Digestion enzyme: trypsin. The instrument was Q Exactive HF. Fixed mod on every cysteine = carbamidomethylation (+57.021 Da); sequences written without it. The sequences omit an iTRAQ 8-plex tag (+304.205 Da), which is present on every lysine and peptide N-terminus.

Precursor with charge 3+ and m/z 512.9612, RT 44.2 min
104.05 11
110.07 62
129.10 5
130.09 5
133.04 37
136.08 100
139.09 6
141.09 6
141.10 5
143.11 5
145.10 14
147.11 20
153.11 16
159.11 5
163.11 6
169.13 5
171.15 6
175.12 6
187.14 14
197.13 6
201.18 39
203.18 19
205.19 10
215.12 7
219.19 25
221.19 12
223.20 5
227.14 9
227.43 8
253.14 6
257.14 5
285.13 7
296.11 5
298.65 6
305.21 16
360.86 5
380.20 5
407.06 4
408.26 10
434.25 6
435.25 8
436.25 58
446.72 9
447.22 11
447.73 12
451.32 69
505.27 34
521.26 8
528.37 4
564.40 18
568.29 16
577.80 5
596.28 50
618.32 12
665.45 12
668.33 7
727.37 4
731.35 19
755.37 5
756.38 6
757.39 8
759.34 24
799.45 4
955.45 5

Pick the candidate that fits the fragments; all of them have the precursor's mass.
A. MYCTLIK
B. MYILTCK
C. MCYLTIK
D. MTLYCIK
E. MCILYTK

Candidate C.

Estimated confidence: firm
Peak identities: 451.32 [y1] | 564.40 [y2] | 665.45 [y3] | 436.25 [b1] | 596.28 [b2] | 759.34 [b3] | 408.26 [a1] | 568.29 [a2] | 731.35 [a3] | 104.05 [immonium M] | 133.04 [immonium C(cam)] | 136.08 [immonium Y] | 305.21 [intact tag]